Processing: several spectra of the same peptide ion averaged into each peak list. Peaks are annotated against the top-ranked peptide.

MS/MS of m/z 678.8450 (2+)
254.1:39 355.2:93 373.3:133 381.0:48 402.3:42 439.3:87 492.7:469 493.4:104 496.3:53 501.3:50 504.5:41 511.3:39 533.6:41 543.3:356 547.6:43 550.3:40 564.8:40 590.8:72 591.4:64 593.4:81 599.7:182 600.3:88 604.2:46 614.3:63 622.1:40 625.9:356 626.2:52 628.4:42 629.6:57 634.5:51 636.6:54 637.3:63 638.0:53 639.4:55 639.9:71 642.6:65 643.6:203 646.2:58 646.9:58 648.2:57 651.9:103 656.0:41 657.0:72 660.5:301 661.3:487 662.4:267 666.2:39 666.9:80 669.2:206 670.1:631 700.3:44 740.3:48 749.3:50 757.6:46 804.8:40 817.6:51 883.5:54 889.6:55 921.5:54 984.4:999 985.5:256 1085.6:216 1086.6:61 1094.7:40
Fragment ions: b3-H2O = 254.1 | b4-H2O = 355.2 | b4 = 373.3 | y3 = 439.3 | y8(2+) = 492.7 | y9(2+) = 543.3 | y10(2+) or b6-NH3 = 600.3 | y5 = 639.4 | y11(2+) = 643.6 | precursor-H2O(2+) = 670.1 | b7-H2O = 700.3 | y6 = 740.3 | y8 = 984.4 | y8 isotope = 985.5 | y9 = 1085.6 | y9 isotope = 1086.6
Sequence: ASITPM(+15.99)TSIYTR [99%]
Mods: oxidation on M6 | Share of listed intensity explained: 48% | Source protein: DNA mismatch repair protein msh6 (msh6, O74502) | Protein positions: 1055-1066

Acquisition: Species: Schizosaccharomyces pombe. The peptide ions were fragmented by CID. Fragment tolerance: 0.5 m/z.